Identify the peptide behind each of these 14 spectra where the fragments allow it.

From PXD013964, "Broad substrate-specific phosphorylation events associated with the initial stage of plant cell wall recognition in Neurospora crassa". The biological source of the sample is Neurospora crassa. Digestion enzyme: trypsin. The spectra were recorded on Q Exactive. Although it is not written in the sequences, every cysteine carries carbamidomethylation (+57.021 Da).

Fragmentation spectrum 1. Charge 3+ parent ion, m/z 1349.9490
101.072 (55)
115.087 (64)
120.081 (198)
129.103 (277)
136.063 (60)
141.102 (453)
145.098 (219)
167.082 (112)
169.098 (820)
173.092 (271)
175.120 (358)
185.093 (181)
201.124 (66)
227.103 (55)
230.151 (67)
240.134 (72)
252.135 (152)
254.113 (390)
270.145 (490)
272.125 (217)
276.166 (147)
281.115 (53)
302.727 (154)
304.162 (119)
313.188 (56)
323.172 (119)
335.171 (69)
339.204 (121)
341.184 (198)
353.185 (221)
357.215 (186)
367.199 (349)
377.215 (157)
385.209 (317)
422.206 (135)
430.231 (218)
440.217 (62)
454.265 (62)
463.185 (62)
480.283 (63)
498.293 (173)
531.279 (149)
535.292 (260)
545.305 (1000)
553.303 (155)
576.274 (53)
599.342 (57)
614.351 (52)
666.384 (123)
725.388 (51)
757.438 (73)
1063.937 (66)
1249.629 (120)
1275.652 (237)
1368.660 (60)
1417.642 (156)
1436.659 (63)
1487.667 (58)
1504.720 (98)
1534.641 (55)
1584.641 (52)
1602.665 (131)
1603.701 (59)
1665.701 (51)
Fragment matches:
175.120	y1
276.166	y2
377.215	y3
545.305	y5
173.092	b2
270.145	b3
341.184	b4
725.388	b8
1602.665	y16-H2O
252.135	b3-H2O
323.172	b4-H2O
145.098	a2
313.188	a4
240.134	APA internal
254.113	PSS-H2O internal
272.125	PSS internal
353.185	PAPS internal
385.209	PSSI internal
440.217	PAPSS internal
498.293	PSSII internal
553.303	PAPSSI internal
599.342	PSSIIT internal
Peptide call: TAPAPSSIITSAPYS(+79.97)DLTETLTKSPTSSSSSSTS(+79.97)PATTR with an M+2 precursor
Match confidence: 30%
Competing matches: TAPAPSSIITSAPYS(+79.97)DLTETLTKSPTSSSSSS(+79.97)TSPATTR with an M+2 precursor (prob. 10%); TAPAPSSIITSAPYS(+79.97)DLTETLTKSPTSSSSSST(+79.97)SPATTR with an M+2 precursor (prob. 5%)
The peaks do not settle the modification site.
Precursor neutral mass: 4046.825 Da (M+2 peak)

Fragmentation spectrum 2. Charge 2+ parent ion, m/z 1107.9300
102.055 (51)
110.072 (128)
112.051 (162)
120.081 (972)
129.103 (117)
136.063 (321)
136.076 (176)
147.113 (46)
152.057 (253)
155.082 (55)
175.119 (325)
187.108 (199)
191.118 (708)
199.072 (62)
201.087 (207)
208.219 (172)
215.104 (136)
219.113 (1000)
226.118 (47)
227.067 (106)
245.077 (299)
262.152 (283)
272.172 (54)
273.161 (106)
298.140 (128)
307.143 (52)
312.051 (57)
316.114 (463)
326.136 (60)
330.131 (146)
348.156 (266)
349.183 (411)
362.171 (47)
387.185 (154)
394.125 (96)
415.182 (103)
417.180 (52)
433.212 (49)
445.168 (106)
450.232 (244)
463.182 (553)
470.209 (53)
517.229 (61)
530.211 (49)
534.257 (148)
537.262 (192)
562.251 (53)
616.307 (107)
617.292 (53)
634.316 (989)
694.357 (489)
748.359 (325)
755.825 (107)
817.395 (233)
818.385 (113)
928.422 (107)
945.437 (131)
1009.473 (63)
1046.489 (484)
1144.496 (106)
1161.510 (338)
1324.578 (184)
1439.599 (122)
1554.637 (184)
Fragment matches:
175.119	y1
262.152	y2
349.183	y3
450.232	y4
537.262	y5
634.316	y6
748.359	y7
219.113	b2
348.156	b3
463.182	b4
562.251	b5
616.307	y6-H2O
617.292	y6-NH3
945.437	y9-H3PO4
1046.489	y10-H3PO4
1161.510	y11-H3PO4
1324.578	y12-H3PO4
1439.599	y13-H3PO4
1554.637	y14-H3PO4
445.168	b4-H2O
191.118	a2
534.257	a5
187.108	DV-CO internal
201.087	AE internal
215.104	DV internal
227.067	ED-H2O internal
245.077	ED internal
316.114	AED internal
330.131	DVD internal
394.125	DDY internal
415.182	AEDV internal
102.055	Imm-E
120.081	Imm-F
136.076	Imm-Y
Peptide call: FAEDVDDYDTQS(+79.97)NPSTSSR with an M+1 precursor
Match confidence: 98%
Mods: phosphorylation on S12
Chemical formula: C87H129N24O42P
Calculated monoisotopic mass: 2212.8434 Da
Matched intensity: 74%
Cleavages seen: 11 of 18
Species: Neurospora crassa
Precursor neutral mass: 2213.845 Da (M+1 peak)

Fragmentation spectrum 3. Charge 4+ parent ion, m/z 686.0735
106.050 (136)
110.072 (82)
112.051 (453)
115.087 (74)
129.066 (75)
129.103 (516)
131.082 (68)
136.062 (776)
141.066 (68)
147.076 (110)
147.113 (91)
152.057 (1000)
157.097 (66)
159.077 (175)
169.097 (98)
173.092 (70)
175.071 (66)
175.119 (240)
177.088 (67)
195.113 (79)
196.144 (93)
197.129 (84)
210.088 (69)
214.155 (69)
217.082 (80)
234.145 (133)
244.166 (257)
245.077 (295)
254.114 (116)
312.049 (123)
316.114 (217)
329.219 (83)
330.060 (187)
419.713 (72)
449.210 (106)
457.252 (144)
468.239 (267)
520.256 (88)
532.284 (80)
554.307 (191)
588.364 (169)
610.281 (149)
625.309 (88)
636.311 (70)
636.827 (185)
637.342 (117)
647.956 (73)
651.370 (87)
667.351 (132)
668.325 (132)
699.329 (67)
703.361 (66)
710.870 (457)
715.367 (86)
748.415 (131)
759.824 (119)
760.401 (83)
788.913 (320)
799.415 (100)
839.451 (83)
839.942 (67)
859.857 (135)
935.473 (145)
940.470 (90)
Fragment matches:
175.119	y1
457.252	y5
554.307	y6
748.415	y8
667.351	y14^2
710.870	y15^2
760.401	y16^2
788.913	y17^2
839.451	y18^2
715.367	y24^3
159.077	b2
141.066	b2-H2O
131.082	a2
Peptide call: ASSPSS(+79.97)PPAGGSTGVSSARPSSPPPPGGAR with an M+1 precursor
Match confidence: 40%
Competing matches: ASS(+79.97)PSSPPAGGSTGVSSARPSSPPPPGGAR with an M+1 precursor (prob. 25%); ASSPS(+79.97)SPPAGGSTGVSSARPSSPPPPGGAR with an M+1 precursor (prob. 15%); ASSPSSPPAGGS(+79.97)TGVSSARPSSPPPPGGAR with an M+1 precursor (prob. 5%)
The peaks do not settle the modification site.
Species: Neurospora crassa
Precursor neutral mass: 2740.265 Da (M+1 peak)

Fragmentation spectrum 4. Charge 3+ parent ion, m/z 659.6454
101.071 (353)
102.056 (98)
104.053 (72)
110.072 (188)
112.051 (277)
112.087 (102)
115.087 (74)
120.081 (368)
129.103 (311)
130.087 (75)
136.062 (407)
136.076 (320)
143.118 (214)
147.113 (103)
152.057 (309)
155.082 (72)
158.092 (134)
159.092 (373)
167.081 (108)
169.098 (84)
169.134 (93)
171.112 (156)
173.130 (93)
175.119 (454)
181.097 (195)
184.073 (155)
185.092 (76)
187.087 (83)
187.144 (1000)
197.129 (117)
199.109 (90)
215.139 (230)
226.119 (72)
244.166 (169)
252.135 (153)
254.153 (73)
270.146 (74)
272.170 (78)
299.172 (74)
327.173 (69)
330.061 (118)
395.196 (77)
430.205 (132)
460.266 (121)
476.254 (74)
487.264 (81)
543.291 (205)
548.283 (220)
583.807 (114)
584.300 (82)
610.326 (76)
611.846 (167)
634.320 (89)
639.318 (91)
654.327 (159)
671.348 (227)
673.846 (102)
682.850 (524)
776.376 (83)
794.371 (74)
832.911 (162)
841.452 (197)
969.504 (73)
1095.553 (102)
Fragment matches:
175.119	y1
460.266	y3
215.139	b2
158.092	y1-NH3
654.327	y5-H2O
1095.553	y10-H3PO4
548.283	y10-H3PO4^2
583.807	y11-H3PO4^2
634.320	y12-H3PO4^2
682.850	y13-H3PO4^2
832.911	y16-H3PO4^2
197.129	b2-H2O
254.153	b3-H2O
187.144	a2
244.166	a3
252.135	PTA-H2O internal
270.146	PTA internal
102.056	Imm-E
112.087	Imm-R-NH3
159.092	Imm-W
Peptide call: TLGGWPTAPSVGT(+79.97)PDRER
Match confidence: 55%
Competing matches: TLGGWPTAPS(+79.97)VGTPDRER (prob. 30%)
The peaks do not settle the modification site.
Species: Neurospora crassa
Precursor neutral mass: 1975.914 Da

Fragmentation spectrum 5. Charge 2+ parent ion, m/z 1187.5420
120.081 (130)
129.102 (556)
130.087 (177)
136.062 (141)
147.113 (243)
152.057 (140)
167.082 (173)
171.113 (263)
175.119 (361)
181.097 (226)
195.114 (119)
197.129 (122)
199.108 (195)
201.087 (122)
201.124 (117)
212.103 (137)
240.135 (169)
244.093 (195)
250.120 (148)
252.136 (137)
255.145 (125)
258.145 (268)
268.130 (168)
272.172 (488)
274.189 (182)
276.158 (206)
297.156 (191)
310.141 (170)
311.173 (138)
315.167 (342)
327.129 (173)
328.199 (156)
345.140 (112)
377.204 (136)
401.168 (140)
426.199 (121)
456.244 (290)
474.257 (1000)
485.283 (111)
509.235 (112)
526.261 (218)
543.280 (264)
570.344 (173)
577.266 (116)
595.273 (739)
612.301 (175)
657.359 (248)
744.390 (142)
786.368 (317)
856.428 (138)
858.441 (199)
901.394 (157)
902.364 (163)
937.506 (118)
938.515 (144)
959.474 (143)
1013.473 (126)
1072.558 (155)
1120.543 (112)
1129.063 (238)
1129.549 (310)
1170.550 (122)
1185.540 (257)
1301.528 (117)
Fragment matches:
147.113	y1
276.158	y2
377.204	y3
474.257	y4
1301.528	y13
315.167	b3
657.359	b6
744.390	b7
858.441	b8
959.474	b9
1072.558	b10
129.102	y1-H2O
130.087	y1-NH3
258.145	y2-H2O
456.244	y4-H2O
543.280	y5-H3PO4
297.156	b3-H2O
426.199	b4-NH3
526.261	b5-H2O
327.129	DQT-H2O internal
345.140	DQT internal
Peptide call: KADQTLSNTLGGAVDSSSS(+79.97)PTEK with an M+1 precursor
Match confidence: 85%
Competing matches: KADQTLSNTLGGAVDS(+79.97)SSSPTEK with an M+1 precursor (prob. 5%)
The peaks do not settle the modification site.
Mods: phosphorylation on S19
Chemical formula: C93H158N27O43P
Calculated monoisotopic mass: 2372.0744 Da
Matched intensity: 40%
Cleavages seen: 10 of 22
Species: Neurospora crassa
Precursor neutral mass: 2373.069 Da (M+1 peak)

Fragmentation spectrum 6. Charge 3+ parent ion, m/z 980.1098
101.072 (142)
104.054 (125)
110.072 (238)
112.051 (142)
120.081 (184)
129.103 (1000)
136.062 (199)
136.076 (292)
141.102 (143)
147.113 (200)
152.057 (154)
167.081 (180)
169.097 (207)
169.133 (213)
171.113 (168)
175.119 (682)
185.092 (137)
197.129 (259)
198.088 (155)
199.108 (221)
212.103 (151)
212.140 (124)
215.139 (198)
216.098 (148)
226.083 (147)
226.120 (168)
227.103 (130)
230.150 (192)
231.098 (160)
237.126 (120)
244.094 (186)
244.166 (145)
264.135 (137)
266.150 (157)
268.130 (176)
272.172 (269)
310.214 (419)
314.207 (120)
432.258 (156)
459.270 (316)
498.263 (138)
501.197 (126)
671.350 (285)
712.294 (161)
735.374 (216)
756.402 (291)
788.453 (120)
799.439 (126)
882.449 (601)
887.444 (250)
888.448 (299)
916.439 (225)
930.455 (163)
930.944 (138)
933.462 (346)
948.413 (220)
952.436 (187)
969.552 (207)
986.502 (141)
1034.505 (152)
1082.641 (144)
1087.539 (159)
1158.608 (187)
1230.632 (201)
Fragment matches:
175.119	y1
933.462	y9
1034.505	y10
1230.632	y12
230.150	b2
916.439	y9-NH3
212.140	b2-H2O
110.072	Imm-H
Peptide call: TKEGNTDPSSTSHPTS(+79.97)PVTPTSASSLDR with an M+1 precursor
Match confidence: 25%
Competing matches: TKEGNTDPSSTS(+79.97)HPTSPVTPTSASSLDR with an M+1 precursor (prob. 10%); TKEGNT(+79.97)DPSSTSHPTSPVTPTSASSLDR with an M+1 precursor (prob. 5%); T(+79.97)KEGNTDPSSTSHPTSPVTPTSASSLDR with an M+1 precursor (prob. 5%)
The peaks do not settle the modification site.
Precursor neutral mass: 2937.308 Da (M+1 peak)

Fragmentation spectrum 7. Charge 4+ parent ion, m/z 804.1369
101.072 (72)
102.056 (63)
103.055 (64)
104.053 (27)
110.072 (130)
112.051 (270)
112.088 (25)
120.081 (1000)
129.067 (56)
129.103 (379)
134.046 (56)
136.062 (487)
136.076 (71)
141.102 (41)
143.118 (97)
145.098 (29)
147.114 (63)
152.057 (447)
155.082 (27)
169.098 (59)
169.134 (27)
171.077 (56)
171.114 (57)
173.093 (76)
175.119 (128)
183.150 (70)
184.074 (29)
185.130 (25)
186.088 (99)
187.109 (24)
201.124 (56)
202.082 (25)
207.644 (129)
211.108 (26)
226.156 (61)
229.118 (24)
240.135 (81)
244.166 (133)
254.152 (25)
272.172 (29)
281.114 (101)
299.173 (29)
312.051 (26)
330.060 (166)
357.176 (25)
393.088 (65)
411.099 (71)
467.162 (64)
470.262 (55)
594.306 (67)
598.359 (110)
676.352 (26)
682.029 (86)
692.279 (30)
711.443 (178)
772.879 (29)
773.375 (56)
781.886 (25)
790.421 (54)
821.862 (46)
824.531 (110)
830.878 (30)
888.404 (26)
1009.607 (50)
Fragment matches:
147.114	y1
244.166	y2
692.279	y6
888.404	y8
598.359	b6
711.443	b7
824.531	b8
1009.607	b10
129.103	y1-H2O
226.156	y2-H2O
594.306	y6-H3PO4
790.421	y8-H3PO4
830.878	y16-H3PO4^2
141.102	b3-H2O^2
101.072	Imm-Q
110.072	Imm-H
Peptide call: KLGLDAILGQSSTAVSNTDGKTS(+79.97)PVGSHS(+79.97)PK with an M+1 precursor
Match confidence: 35%
Competing matches: KLGLDAILGQSSTAVS(+79.97)NTDGKTSPVGSHS(+79.97)PK with an M+1 precursor (prob. 10%); KLGLDAILGQSSTAVSNTDGKT(+79.97)SPVGSHS(+79.97)PK with an M+1 precursor (prob. 10%); KLGLDAILGQSSTAVSNTDGKTS(+79.97)PVGS(+79.97)HSPK with an M+1 precursor (prob. 10%)
The peaks do not settle the modification site.
Precursor neutral mass: 3212.518 Da (M+1 peak)

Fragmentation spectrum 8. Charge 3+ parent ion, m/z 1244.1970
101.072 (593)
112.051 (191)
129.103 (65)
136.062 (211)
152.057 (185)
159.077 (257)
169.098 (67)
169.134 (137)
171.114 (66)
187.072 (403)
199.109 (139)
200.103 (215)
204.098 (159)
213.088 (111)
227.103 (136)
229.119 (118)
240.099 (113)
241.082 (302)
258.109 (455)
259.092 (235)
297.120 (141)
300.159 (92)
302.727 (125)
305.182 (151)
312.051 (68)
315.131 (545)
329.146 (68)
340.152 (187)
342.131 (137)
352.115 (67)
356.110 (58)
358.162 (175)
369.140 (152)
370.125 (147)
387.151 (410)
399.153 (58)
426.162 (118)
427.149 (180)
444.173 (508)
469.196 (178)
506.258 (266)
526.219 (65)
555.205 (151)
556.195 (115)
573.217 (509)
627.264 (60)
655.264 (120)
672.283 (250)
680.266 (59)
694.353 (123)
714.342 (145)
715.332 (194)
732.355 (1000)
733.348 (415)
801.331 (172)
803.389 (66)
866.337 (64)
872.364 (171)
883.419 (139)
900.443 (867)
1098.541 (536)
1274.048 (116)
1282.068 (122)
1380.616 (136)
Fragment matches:
305.182	y3
506.258	y5
732.355	y7
803.389	y8
900.443	y9
1098.541	y11
187.072	b2
315.131	b3
444.173	b4
573.217	b5
672.283	b6
801.331	b7
872.364	b8
129.103	y1-H2O
714.342	y7-H2O
715.332	y7-NH3
358.162	y7-NH3^2
883.419	y9-NH3
1282.068	y26-H3PO4^2
297.120	b3-H2O
426.162	b4-H2O
427.149	b4-NH3
555.205	b5-H2O
556.195	b5-NH3
655.264	b6-NH3
159.077	a2
169.098	AP internal
171.114	PT-CO internal
199.109	PT internal
200.103	AQ internal
227.103	PE internal
229.119	EV internal
240.099	QE-H2O internal
241.082	EE-H2O internal
258.109	QE internal
259.092	EE internal
329.146	AQE internal
342.131	PED internal
369.140	QEE-H2O internal
387.151	QEE internal
680.266	PEDSHN internal
101.072	Imm-Q
Peptide call: DAQEEVEAPVPEDSHNADETAGSAT(+79.97)PTPAPESNGTK with an M+2 precursor
Match confidence: 50%
Competing matches: DAQEEVEAPVPEDSHNADETAGS(+79.97)ATPTPAPESNGTK with an M+2 precursor (prob. 20%); DAQEEVEAPVPEDSHNADET(+79.97)AGSATPTPAPESNGTK with an M+2 precursor (prob. 10%); DAQEEVEAPVPEDS(+79.97)HNADETAGSATPTPAPESNGTK with an M+2 precursor (prob. 5%)
The peaks do not settle the modification site.
Species: Neurospora crassa
Precursor neutral mass: 3729.569 Da (M+2 peak)

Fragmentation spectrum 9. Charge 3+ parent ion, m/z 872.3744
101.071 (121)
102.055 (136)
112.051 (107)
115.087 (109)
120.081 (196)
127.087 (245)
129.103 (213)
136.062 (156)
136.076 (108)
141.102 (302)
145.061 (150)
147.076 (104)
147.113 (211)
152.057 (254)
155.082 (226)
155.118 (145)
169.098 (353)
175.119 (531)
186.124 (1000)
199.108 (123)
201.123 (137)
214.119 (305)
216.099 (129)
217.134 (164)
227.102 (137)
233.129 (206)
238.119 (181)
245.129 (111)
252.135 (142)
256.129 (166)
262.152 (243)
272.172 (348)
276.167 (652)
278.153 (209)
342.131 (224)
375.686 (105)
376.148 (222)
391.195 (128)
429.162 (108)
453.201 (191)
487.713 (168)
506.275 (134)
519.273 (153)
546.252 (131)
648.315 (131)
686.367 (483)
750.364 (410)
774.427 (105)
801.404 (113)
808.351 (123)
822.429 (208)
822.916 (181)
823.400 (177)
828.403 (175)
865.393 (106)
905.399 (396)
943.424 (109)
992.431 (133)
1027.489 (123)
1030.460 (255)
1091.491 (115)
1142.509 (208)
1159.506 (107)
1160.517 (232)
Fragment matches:
175.119	y1
519.273	y4
648.315	y5
808.351	y6
905.399	y7
453.201	y7^2
992.431	y8
1160.517	y10
145.061	b2
487.713	y8-H2O^2
1142.509	y10-H2O
865.393	y16-H2O^2
101.071	Imm-Q
102.055	Imm-E
Peptide call: SGINT(+79.97)PDTDSLSGQPASPCEACLR with an M+2 precursor
Match confidence: 45%
Competing matches: SGINTPDTDS(+79.97)LSGQPASPCEACLR with an M+2 precursor (prob. 20%); SGINTPDTDSLS(+79.97)GQPASPCEACLR with an M+2 precursor (prob. 20%); S(+79.97)GINTPDTDSLSGQPASPCEACLR with an M+2 precursor (prob. 5%)
The peaks do not settle the modification site.
Species: Neurospora crassa
Precursor neutral mass: 2614.101 Da (M+2 peak)

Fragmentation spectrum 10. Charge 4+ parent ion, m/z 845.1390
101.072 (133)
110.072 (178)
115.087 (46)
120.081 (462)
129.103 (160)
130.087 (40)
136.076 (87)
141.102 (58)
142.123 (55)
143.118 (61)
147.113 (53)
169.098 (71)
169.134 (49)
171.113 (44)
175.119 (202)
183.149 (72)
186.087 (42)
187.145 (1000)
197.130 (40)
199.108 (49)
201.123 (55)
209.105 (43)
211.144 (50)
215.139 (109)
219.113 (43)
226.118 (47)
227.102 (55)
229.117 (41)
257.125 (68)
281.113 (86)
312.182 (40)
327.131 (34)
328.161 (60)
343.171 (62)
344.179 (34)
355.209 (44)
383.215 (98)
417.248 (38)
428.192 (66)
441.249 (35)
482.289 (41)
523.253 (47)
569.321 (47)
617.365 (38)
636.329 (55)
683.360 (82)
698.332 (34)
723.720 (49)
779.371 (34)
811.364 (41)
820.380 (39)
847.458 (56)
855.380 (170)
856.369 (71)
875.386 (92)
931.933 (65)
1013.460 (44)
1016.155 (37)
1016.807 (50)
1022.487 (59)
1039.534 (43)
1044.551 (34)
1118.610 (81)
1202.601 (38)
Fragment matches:
175.119	y1
312.182	y2
383.215	y3
482.289	y4
569.321	y5
683.360	y6
215.139	b2
1039.534	y10-H3PO4
1202.601	y11-H3PO4
698.332	y12-H2O^2
197.130	b2-H2O
187.145	a2
355.209	PTR internal
101.072	Imm-Q
110.072	Imm-H
136.076	Imm-Y
Peptide call: TIPTRPCQDPTSNETHQLYSTS(+79.97)VNSVAHR with an M+1 precursor
Match confidence: 30%
Competing matches: TIPTRPCQDPTSNETHQLYS(+79.97)TSVNSVAHR with an M+1 precursor (prob. 30%); TIPTRPCQDPTSNETHQLYST(+79.97)SVNSVAHR with an M+1 precursor (prob. 20%)
The peaks do not settle the modification site.
Precursor neutral mass: 3376.527 Da (M+1 peak)

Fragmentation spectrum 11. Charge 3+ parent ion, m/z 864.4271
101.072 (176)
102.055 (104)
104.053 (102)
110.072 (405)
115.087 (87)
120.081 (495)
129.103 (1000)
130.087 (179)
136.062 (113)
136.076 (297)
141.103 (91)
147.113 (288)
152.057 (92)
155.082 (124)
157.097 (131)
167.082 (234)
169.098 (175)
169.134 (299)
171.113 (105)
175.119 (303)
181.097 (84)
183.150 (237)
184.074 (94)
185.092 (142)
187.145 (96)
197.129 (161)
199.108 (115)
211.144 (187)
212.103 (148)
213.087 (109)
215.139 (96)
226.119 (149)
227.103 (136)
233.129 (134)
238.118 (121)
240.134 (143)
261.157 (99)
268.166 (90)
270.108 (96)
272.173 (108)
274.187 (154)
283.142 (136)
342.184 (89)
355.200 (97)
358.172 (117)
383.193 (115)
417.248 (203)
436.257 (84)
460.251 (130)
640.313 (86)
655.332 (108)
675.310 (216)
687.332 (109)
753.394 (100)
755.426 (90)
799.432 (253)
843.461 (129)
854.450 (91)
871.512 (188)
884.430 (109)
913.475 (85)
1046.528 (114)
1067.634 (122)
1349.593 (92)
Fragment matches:
147.113	y1
417.248	y4
799.432	y8
913.475	y9
129.103	y1-H2O
130.087	y1-NH3
655.332	b6-NH3
101.072	Imm-Q
104.053	Imm-M
110.072	Imm-H
Peptide call: KLNSQTIGVM(+15.99)ITAS(+79.97)HNPAVDNGVK with an M+1 precursor
Match confidence: 20%
Competing matches: KLNS(+79.97)QTIGVM(+15.99)ITASHNPAVDNGVK with an M+1 precursor (prob. 20%); KLNSQT(+79.97)IGVM(+15.99)ITASHNPAVDNGVK with an M+1 precursor (prob. 10%); KLNSQTIGVM(+15.99)IT(+79.97)ASHNPAVDNGVK with an M+1 precursor (prob. 10%)
The peaks do not settle the modification site.
Precursor neutral mass: 2590.259 Da (M+1 peak)

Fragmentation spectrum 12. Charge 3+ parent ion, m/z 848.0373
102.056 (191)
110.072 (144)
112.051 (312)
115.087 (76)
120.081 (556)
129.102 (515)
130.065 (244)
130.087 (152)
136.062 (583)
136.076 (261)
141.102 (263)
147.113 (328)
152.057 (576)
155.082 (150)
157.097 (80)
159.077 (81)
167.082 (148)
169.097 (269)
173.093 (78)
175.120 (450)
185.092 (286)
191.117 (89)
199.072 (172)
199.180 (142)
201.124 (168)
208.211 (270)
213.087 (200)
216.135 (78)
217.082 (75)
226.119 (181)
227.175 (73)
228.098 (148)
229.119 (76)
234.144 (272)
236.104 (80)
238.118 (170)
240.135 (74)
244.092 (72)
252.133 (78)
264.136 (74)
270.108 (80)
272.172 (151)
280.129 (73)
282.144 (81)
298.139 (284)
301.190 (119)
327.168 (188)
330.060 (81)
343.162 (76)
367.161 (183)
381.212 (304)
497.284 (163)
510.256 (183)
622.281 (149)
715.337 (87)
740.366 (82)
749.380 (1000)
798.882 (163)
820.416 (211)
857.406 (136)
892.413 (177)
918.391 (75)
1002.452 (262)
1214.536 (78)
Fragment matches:
147.113	y1
234.144	y2
381.212	y3
510.256	y4
820.416	y7
217.082	b2
129.102	y1-H2O
130.087	y1-NH3
216.135	y2-H2O
892.413	y18-H3PO4^2
199.072	b2-H2O
298.139	b3-H2O
102.056	a1
226.119	AGP internal
264.136	PPS-H2O internal
270.108	GPD internal
282.144	PPS internal
343.162	NVE internal
120.081	Imm-F
Peptide call: ESVSASVPPSAGPDSADS(+79.97)PNVEFSK with an M+1 precursor
Match confidence: 65%
Competing matches: ESVSASVPPSAGPDS(+79.97)ADSPNVEFSK with an M+1 precursor (prob. 10%); ESVSASVPPS(+79.97)AGPDSADSPNVEFSK with an M+1 precursor (prob. 5%)
The peaks do not settle the modification site.
Species: Neurospora crassa
Precursor neutral mass: 2541.090 Da (M+1 peak)

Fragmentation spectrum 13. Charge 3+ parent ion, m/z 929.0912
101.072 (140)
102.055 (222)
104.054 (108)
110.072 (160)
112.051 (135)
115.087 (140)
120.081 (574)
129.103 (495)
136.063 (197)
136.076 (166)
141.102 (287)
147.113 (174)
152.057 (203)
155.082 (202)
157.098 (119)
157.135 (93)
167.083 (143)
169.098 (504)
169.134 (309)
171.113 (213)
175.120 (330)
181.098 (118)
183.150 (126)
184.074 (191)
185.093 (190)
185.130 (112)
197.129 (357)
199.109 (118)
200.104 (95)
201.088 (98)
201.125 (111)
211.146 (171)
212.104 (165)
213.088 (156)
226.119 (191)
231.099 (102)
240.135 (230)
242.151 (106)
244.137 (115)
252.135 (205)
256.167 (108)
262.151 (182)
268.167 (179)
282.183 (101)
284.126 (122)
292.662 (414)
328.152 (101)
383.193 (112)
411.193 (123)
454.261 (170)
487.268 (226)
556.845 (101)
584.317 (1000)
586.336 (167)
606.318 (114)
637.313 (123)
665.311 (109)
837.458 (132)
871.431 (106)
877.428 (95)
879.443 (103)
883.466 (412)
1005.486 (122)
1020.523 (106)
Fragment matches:
175.120	y1
487.268	y5
244.137	y5^2
584.317	y6
292.662	y6^2
837.458	y9
171.113	b2
242.151	b3
1020.523	y12-H3PO4
252.135	PPG internal
104.054	Imm-M
120.081	Imm-F
Peptide call: LGAVSGGSGWAFGSGM(+15.99)PMGGS(+79.97)PGVPPGSAR with an M+1 precursor
Match confidence: 40%
Precursor neutral mass: 2784.252 Da (M+1 peak)

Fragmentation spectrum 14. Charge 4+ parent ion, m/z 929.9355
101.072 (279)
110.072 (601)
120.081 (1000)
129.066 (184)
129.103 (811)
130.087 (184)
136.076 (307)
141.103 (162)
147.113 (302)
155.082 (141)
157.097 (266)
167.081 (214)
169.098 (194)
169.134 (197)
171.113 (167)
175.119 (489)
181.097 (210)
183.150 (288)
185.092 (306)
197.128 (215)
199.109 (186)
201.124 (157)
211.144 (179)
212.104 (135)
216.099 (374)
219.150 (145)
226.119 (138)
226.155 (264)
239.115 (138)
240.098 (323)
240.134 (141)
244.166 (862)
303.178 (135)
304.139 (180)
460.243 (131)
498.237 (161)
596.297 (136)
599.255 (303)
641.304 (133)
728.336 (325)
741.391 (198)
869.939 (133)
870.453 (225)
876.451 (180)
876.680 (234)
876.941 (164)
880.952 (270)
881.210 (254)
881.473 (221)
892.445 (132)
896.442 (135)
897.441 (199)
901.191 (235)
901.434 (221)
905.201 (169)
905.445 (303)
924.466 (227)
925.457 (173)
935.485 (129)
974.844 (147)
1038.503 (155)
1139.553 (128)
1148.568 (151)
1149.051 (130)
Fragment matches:
147.113	y1
244.166	y2
741.391	y6
641.304	b5
728.336	b6
924.466	b8
1038.503	b9
1139.553	b10
129.103	y1-H2O
130.087	y1-NH3
226.155	y2-H2O
869.939	y15-H3PO4^2
110.072	Imm-H
120.081	Imm-F
Peptide call: IFEHNSPVNTPSPSAATEEISKNDLES(+79.97)PERDPK with an M+1 precursor
Match confidence: 80%
Competing matches: IFEHNSPVNTPSPSAATEEIS(+79.97)KNDLESPERDPK with an M+1 precursor (prob. 5%)
The peaks do not settle the modification site.
Species: Neurospora crassa
Precursor neutral mass: 3715.713 Da (M+1 peak)